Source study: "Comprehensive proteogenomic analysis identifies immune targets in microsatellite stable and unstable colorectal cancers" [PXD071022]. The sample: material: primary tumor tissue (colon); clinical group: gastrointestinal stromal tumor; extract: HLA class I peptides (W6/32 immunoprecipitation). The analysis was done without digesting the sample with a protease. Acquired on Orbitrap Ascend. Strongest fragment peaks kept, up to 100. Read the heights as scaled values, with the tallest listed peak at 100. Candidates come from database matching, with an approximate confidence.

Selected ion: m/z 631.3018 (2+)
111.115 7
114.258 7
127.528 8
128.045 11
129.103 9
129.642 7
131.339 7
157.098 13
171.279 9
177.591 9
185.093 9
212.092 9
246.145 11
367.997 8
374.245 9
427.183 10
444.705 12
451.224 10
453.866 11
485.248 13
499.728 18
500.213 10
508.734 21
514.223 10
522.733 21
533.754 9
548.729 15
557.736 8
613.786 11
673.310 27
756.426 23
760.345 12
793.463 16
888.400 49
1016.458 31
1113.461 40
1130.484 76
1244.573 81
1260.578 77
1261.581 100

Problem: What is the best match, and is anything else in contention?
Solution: SPGRQM(+15.99)SQQNL
ID confidence: confident
Lower-ranked matches: none in contention

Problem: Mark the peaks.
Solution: 246.145 (y2), 185.093 (b2), 673.310 (b6), 760.345 (b7), 888.400 (b8), 444.705 (b8^2), 1016.458 (b9), 508.734 (b9^2), 499.728 (b9-18^2), 500.213 (b9-17^2), 157.098 (a2)

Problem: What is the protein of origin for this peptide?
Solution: Adenomatous polyposis coli protein (APC, P25054), residues 2368 to 2378.

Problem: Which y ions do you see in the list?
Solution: y2.

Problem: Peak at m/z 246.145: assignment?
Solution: For m/z 246.145, the assignment is y2: the last 2 residues (NL), charge 1+.